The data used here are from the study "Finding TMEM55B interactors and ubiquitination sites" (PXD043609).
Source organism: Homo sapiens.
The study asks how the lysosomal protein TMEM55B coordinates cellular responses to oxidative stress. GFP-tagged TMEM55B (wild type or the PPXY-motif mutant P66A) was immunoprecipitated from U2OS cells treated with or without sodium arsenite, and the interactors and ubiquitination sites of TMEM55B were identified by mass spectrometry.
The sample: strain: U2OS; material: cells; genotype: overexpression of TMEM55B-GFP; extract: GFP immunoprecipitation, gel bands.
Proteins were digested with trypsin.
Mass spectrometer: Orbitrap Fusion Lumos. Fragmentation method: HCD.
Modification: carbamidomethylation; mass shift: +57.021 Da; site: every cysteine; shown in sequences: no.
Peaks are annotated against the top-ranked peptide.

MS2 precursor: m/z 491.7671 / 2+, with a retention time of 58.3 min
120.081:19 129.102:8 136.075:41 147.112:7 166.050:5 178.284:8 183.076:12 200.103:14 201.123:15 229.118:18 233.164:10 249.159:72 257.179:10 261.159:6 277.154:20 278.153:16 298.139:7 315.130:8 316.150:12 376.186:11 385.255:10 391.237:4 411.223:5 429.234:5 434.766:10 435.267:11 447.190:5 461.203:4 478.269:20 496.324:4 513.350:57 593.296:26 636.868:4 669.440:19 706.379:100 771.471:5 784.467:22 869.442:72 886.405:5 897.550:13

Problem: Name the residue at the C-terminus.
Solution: K = lysine.

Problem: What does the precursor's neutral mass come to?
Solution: The m/z less the proton mass (1.00728), all multiplied by 2, is 981.520 Da.

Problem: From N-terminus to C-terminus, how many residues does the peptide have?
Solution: 8 residues in total.

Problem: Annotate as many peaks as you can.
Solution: 147.112 y1 +K, 278.153 y2 +M, 391.237 y3 +L, 478.269 y4 +S, 593.296 y5 +D, 706.379 y6 +I, 869.442 y7 +Y, 277.154 b2 +IY, 129.102 y1-H2O, 249.159 a2, 201.123 internal SL, 229.118 internal ID, 298.139 internal IDS-H2O, 316.150 internal IDS, 429.234 internal IDSL, 447.190 internal DSLM, 136.075 imm Y

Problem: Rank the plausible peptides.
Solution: IYIDSLMK
Conf.: firm, 99%
Other contenders: none

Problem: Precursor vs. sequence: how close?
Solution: Error in ppm: -0.9 (calculated m/z 491.7675).

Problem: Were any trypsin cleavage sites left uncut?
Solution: None were missed.

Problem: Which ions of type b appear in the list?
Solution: b2.

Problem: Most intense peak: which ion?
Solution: The m/z 706.379 peak is y6, meaning the last 6 residues (IDSLMK), charge 1+.